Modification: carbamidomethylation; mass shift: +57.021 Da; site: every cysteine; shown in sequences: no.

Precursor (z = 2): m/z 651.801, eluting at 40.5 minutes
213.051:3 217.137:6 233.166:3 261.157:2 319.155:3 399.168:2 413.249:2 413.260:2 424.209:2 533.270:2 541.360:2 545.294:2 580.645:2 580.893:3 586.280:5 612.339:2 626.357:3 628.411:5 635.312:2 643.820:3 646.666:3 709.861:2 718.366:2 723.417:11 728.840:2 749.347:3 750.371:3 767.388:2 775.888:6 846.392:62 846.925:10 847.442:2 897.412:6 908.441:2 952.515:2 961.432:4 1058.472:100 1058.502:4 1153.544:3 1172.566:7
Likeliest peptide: MLPDPDICWR (prob. 99%)
Modifications: only the fixed ones; Matched intensity: 63%; Backbone bonds with an ion: 5 of 9; Organism: Caulobacter vibrioides; Order not shown by the fragments: D6-R10
Peak identities: 1058.47 is y8; 846.39 is y6; 217.14 is a2; 586.28 is y9^2; 961.43 is y7; 1153.54 is y9-H2O; 749.35 is y5

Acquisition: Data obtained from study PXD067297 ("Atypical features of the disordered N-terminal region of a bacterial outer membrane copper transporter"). The sample was sourced from Caulobacter vibrioides NA1000. Sample conditions: strain: NA1000; medium: PYE. The peptides come from proteins digested with trypsin. Analysis was carried out on timsTOF Pro.